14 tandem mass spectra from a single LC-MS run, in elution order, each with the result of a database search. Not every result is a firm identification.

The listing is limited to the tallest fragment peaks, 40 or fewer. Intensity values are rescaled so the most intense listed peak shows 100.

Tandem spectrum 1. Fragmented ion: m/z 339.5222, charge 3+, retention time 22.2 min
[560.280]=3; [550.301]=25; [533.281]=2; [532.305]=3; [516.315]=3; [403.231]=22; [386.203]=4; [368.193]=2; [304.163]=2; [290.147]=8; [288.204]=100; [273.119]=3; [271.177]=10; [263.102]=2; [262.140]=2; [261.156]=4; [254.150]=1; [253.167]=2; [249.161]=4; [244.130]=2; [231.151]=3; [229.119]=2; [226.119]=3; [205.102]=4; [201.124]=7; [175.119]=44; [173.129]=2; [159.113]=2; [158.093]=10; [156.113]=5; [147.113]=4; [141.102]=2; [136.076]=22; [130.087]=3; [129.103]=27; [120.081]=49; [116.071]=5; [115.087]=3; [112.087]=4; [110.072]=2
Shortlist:
- NLRETIDR (prob. 65%)
- other (prob. 35%)
Interpreted peaks:
y1 175.119
y2 290.147
y3 403.231
y1-NH3 158.093
y2-NH3 273.119
y3-NH3 386.203
y4-NH3 2+ 244.130
R-NH3 immonium 112.087

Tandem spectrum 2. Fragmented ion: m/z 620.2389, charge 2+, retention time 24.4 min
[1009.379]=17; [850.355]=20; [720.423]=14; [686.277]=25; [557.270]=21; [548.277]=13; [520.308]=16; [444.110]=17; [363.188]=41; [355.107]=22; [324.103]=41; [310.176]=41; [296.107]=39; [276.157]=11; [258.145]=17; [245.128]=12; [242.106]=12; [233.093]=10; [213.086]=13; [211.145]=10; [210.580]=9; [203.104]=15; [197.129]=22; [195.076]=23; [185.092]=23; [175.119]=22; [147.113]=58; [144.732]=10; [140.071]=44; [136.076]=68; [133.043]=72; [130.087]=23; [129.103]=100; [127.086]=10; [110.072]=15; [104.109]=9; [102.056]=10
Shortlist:
- ETC(cam)YC(cam)YSEK (prob. 90%)
Interpreted peaks:
y1 147.113
y2 276.157
y3 363.188
y5 686.277
y7 1009.379
y1-H2O 129.103
y1-NH3 130.087
y2-H2O 258.145
b2-H2O 213.086
a1 102.056
a2 203.104
C(cam) immonium 133.043
Y immonium 136.076

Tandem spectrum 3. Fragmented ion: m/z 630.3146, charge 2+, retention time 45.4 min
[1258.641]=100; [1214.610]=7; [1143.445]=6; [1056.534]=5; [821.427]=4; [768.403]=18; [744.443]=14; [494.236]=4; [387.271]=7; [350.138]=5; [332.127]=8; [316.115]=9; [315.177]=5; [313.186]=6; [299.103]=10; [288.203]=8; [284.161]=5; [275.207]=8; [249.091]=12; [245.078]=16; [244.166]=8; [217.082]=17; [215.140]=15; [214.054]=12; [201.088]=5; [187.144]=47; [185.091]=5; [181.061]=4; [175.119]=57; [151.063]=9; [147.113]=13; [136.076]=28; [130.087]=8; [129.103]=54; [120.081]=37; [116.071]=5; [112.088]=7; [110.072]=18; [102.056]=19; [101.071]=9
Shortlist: not identified

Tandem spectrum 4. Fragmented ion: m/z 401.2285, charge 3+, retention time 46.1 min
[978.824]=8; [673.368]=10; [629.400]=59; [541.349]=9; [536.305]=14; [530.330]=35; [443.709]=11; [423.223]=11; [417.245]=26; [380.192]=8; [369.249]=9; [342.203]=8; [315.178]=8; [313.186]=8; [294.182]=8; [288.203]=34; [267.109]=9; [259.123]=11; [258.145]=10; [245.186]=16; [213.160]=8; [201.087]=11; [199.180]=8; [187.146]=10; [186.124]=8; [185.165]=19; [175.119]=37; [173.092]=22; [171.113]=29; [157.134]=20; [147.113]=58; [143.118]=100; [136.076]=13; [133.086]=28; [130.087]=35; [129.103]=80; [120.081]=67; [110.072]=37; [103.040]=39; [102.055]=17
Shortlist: unidentified

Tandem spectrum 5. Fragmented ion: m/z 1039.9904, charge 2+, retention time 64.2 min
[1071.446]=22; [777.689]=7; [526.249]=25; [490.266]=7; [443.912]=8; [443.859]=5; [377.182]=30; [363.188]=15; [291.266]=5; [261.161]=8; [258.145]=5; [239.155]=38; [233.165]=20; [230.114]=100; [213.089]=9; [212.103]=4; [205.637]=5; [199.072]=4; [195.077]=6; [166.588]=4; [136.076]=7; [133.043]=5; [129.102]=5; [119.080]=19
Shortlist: not identified

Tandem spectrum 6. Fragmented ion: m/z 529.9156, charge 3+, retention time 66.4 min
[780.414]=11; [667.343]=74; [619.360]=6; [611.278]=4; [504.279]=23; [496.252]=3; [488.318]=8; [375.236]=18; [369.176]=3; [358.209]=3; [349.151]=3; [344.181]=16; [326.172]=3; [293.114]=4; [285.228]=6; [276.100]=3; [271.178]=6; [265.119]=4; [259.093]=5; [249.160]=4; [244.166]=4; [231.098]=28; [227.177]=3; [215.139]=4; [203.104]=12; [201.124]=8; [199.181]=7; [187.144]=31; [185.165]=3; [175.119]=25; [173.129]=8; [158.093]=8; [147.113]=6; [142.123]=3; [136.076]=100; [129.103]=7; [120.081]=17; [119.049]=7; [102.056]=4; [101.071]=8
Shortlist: not identified

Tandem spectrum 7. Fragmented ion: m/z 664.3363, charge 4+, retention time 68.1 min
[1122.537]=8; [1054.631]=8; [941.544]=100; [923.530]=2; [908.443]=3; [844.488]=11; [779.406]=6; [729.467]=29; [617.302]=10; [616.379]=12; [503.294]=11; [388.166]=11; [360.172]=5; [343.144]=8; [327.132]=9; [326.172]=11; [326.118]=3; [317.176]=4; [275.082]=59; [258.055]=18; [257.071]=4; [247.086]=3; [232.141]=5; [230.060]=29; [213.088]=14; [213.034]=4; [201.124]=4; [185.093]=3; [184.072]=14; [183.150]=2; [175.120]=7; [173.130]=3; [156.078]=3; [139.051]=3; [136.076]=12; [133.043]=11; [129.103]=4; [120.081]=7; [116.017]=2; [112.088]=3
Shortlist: unassigned
Some peaks fit a peptide that may have been co-isolated: C(cam)NLPDILSAIGR (2+, m/z 664.86): y1 175.120, y2 232.141, b2 275.082, b3 388.166, y5 503.294, y6 616.379, y7 729.467, y8 844.488, y9 941.544, y10 1054.631

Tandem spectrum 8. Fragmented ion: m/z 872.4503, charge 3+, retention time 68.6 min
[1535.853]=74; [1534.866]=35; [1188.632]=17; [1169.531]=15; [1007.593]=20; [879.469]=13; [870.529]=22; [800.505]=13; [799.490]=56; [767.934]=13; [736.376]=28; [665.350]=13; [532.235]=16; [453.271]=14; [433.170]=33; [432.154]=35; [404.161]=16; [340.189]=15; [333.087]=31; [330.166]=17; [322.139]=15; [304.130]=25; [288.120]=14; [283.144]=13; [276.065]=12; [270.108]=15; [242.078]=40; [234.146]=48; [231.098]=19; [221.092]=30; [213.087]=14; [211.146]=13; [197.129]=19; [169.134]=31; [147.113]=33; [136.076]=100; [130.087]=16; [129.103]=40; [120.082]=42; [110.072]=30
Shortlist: unassigned

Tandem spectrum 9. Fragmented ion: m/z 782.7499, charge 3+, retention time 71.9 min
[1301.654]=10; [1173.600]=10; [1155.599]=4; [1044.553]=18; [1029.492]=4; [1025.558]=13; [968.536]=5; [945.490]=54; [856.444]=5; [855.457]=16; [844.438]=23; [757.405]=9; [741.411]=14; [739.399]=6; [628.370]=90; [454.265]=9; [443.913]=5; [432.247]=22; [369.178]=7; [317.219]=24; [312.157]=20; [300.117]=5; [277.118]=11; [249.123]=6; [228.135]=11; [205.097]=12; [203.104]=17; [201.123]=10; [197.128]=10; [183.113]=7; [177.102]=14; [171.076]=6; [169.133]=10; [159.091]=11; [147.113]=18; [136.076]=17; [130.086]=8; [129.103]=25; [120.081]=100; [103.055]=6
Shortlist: not identified

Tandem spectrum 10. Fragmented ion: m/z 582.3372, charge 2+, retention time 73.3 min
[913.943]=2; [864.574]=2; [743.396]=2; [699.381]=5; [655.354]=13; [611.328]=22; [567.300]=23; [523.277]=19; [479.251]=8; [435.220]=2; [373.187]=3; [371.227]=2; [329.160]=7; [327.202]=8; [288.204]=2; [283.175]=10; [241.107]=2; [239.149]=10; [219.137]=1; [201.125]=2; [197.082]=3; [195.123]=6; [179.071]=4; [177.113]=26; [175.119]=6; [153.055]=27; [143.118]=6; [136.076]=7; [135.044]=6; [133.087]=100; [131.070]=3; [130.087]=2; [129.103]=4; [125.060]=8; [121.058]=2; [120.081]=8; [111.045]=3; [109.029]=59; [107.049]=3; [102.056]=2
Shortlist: unassigned

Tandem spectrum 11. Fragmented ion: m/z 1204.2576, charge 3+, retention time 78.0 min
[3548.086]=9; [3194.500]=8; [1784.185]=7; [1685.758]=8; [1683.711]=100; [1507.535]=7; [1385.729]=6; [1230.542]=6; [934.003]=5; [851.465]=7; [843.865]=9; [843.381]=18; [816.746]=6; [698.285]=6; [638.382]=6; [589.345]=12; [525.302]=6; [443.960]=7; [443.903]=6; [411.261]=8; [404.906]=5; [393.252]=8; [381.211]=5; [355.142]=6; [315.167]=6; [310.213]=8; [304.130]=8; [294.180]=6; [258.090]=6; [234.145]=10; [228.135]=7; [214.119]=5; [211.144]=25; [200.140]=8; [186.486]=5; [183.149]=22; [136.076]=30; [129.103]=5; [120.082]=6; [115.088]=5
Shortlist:
- GTYPIVTEPITVNIMVAQPPC(cam)VEDFNTNEFSK (prob. 60%)
- other (prob. 40%)
Interpreted peaks:
y2 234.145
y3 381.211
y10 1230.542
y14 1683.711
b13 1385.729
y1-H2O 129.103
b3-H2O 304.130
int. PIV 310.213
int. TVN 315.167
int. PPC(cam) 355.142
int. PIVT 411.261
int. PITVN 525.302
int. PITVNI 638.382
int. PPC(cam)VED 698.285
F immonium 120.082
Y immonium 136.076

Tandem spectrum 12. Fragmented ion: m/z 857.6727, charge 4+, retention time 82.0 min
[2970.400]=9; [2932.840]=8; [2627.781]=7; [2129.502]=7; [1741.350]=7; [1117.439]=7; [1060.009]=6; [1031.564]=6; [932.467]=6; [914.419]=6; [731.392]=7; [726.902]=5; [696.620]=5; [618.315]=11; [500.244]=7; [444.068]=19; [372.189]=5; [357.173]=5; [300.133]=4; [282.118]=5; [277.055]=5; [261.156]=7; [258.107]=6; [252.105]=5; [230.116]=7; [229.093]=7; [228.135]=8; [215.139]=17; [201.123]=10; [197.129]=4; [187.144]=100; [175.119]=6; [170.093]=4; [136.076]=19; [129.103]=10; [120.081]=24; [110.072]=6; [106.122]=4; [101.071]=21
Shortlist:
- TITDNMSVMAHEAVQINNAVQEVNSITQQNK (prob. 60%)
- other (prob. 40%)
Interpreted peaks:
y2 261.156
y5 618.315
y6 731.392
y8 932.467
y9 1031.564
b2 215.139
y1-H2O 129.103
y3-NH3 372.189
y4-NH3 500.244
b2-H2O 197.129
a2 187.144
int. SI 201.123
int. VQ 228.135
int. NN 229.093
int. QE 258.107
int. VQE 357.173
Q immonium 101.071
H immonium 110.072

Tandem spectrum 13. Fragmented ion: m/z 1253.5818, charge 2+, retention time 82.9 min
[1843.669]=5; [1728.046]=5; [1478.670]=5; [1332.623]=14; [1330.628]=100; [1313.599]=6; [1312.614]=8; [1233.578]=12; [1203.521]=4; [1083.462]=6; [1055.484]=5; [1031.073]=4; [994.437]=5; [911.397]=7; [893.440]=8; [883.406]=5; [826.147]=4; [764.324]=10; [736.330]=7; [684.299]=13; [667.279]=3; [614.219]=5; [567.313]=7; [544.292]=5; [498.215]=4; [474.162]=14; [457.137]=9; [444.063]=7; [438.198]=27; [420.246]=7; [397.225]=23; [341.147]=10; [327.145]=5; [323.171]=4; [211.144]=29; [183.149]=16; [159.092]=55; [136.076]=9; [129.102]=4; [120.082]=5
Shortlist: unassigned

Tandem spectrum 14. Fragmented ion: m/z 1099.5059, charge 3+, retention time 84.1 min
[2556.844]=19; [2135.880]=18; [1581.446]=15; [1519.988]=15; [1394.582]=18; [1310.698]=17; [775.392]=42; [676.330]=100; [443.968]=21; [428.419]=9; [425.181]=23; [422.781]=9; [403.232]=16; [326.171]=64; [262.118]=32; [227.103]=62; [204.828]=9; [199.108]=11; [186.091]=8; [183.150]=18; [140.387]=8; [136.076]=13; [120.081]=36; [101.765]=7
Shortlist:
- FNYMYGDVFPLPEVMVSDC(cam)GSLVGTDGQAK (prob. 60%)
- other (prob. 40%)
Interpreted peaks:
y4 403.232
y7 676.330
y8 775.392
b2 262.118
b3 425.181
int. PE-CO 199.108
int. PE 227.103
int. PEV 326.171
F immonium 120.081
Y immonium 136.076

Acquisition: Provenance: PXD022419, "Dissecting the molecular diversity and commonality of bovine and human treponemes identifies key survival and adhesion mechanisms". Conditions of this sample: material: cell pellet. The digestion used trypsin. Instrument = Q Exactive.